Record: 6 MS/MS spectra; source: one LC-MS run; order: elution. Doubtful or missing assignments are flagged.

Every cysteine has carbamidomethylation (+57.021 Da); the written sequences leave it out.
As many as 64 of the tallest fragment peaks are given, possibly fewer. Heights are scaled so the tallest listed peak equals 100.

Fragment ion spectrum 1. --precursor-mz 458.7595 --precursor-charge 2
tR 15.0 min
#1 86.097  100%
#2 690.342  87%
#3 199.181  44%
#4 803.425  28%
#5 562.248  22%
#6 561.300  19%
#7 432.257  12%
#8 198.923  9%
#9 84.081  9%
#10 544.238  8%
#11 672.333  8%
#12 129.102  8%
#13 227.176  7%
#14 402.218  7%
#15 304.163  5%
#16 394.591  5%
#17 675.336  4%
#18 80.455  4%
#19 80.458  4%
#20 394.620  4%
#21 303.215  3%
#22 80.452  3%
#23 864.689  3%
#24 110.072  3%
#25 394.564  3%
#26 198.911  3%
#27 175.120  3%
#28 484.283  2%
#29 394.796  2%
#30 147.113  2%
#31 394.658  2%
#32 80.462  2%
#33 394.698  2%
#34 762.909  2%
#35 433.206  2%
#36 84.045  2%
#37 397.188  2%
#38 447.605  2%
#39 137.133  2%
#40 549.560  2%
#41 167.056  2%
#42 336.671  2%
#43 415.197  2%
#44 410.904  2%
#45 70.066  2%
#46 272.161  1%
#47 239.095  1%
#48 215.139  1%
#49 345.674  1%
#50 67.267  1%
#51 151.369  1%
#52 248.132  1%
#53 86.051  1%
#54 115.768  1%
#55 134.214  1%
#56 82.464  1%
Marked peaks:
ion	m/z
immonium L/I	86.097
y(5)	690.342
a(2)	199.181
y(6)	803.425
y(4)	561.300
y(3)	432.257
immonium K-NH3	84.081
int EEER	544.238
y(5)-H2O	672.333
y(1)-H2O	129.102
b(2)	227.176
y(6)++	402.218
y(2)	303.215
y(1)	147.113
immonium E-H2O	84.045
y(5)-H2O++	336.671
int EER	415.197
y(5)++	345.674
Potential peptides:
1) IIEEERK	95%
Mods: none; Monoisotopic mass: 915.5025 Da; Matched intensity: 76%; Bond coverage: 6 of 6; Measured neutral mass: 915.504 Da; Order not fixed by the main ion series: none

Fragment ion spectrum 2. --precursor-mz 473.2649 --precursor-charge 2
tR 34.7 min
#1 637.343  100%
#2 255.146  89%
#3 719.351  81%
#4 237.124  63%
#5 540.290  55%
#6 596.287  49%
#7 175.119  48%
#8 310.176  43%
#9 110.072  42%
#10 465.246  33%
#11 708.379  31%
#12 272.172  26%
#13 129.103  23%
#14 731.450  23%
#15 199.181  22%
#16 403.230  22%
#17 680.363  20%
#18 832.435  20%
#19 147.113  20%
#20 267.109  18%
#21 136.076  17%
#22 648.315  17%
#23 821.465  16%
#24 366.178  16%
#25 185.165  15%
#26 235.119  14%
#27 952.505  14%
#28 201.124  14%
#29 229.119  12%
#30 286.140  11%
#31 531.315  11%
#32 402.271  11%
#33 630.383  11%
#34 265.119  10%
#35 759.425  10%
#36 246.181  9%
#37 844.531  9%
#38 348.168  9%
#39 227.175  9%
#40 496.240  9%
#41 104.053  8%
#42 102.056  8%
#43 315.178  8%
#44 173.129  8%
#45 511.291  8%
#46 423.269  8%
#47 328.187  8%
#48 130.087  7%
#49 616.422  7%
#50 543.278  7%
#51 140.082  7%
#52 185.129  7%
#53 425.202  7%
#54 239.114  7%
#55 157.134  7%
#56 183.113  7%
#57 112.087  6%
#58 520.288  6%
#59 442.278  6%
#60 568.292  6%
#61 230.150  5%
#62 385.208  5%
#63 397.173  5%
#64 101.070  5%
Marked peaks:
ion	m/z
y(6)	719.351
y(1)	175.119
a(2)	199.181
y(7)	832.435
y(5)	648.315
b(2)	227.175
immonium E	102.056
immonium R-NH3	112.087
Potential peptides:
1) ILAAECIR	75%
Measured neutral mass: 944.515 Da
Probably co-isolated: HEVVMIAPHIDR [z=3] - b(2) 267.109, b(3) 366.178, y(3) 403.230, b(4) 465.246, y(4) 540.290, b(5) 596.287, y(5) 637.343, y(6) 708.379, y(7) 821.465, y(8) 952.505

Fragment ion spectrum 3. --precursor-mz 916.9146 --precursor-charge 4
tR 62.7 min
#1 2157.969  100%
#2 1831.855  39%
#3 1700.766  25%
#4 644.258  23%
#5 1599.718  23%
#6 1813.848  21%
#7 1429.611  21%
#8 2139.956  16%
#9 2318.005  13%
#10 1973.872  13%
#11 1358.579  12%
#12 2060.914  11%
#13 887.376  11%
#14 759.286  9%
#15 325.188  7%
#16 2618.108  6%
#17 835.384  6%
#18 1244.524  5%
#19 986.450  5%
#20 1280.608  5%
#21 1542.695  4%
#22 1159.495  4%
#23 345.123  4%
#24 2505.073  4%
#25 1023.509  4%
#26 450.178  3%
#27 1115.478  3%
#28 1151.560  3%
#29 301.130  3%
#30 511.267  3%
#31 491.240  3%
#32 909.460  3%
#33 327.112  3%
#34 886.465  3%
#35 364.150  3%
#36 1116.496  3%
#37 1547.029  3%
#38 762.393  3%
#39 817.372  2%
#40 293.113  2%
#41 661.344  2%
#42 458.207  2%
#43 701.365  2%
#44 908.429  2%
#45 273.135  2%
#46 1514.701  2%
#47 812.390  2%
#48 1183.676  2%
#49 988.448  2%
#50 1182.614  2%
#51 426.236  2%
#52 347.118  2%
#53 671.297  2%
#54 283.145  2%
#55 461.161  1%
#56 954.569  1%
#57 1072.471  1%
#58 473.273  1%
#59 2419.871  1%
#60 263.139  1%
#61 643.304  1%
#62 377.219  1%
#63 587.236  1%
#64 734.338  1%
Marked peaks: none made
Potential peptides: unassigned
Measured neutral mass: 3663.629 Da
Part of the spectrum fits: GLAYEAETPINWCPSCLTGLANEEVKDGHCDR [z=4] - y(3) 450.178, y(4) 587.236, y(5) 644.258, b(7) 734.338, y(6) 759.286, b(8) 835.384, y(7) 887.376, y(8) 986.450, y(11) 1358.579, y(12) 1429.611, y(13) 1542.695, y(14) 1599.718, y(15) 1700.766, y(16) 1813.848, y(17) 1973.872, y(18) 2060.914, y(19) 2157.969, y(20) 2318.005, y(22) 2618.108

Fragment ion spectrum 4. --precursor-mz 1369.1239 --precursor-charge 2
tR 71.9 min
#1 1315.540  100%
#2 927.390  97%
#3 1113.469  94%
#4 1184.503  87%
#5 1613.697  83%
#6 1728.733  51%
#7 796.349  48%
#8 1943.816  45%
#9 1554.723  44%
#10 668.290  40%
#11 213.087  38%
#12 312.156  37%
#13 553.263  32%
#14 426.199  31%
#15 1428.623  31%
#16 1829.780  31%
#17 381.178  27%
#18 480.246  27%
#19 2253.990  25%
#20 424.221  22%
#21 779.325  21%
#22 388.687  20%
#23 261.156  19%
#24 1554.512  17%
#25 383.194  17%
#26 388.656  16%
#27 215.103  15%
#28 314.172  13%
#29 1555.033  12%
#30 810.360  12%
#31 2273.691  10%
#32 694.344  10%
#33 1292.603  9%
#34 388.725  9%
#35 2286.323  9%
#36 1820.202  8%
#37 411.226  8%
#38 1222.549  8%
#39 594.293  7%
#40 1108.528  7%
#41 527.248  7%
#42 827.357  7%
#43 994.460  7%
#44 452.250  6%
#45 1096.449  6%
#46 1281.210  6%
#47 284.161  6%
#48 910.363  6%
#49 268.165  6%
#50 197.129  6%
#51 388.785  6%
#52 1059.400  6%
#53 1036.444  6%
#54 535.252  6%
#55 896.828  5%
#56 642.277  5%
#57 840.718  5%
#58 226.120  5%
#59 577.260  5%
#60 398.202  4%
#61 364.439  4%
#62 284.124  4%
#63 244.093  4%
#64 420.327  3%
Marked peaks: none made
Potential peptides: no peptide assigned
Measured neutral mass: 2736.233 Da

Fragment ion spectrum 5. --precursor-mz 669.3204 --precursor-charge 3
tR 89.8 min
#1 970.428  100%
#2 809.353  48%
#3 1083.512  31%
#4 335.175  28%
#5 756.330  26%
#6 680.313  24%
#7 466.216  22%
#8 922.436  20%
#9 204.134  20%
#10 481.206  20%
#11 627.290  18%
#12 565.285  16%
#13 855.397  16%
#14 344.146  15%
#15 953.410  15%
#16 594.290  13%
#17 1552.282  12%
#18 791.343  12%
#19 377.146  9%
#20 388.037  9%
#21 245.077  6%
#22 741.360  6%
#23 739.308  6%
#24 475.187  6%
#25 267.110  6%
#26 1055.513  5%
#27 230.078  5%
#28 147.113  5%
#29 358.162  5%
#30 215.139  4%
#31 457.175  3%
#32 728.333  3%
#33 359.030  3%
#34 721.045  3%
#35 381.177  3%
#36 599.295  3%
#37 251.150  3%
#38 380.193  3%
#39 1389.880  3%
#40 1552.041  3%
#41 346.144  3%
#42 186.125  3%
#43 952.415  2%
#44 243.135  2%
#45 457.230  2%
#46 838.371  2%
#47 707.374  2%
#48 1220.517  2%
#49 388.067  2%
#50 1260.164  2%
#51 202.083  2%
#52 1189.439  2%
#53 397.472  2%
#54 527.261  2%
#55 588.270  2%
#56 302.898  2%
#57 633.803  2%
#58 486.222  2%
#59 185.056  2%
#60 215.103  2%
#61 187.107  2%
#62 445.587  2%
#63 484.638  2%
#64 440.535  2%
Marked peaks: none made
Potential peptides: unassigned
Measured neutral mass: 2004.939 Da
Part of the spectrum fits: NDFLHEVDIIEDVMMGK [z=3] - y(1) 147.113, y(2) 204.134, b(2) 230.078, y(3) 335.175, b(3) 377.146, y(4) 466.216, y(5) 565.285, b(5) 627.290, y(6) 680.313, b(6) 756.330, y(7) 809.353, b(7) 855.397, y(8) 922.436, b(8) 970.428, b(9) 1083.512

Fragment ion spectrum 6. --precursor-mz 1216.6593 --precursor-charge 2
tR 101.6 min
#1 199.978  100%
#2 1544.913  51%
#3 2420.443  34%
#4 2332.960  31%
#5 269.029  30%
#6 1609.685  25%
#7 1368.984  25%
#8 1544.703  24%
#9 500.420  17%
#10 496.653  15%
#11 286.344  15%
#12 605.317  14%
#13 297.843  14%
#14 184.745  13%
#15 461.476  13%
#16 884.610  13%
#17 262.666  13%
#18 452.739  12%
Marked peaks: none made
Potential peptides: no reliable match
Measured neutral mass: 2431.304 Da

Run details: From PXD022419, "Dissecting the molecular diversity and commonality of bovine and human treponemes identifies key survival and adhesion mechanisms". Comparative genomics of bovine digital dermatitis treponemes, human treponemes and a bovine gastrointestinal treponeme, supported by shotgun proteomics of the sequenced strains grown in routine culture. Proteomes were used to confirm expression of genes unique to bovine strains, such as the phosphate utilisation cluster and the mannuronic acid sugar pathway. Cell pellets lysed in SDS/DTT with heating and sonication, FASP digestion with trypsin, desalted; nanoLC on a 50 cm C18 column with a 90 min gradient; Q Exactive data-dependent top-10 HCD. Sample details: organism: Treponema phagedenis; material: cell pellet. Digest: trypsin. The experiment used Q Exactive as its mass spectrometer.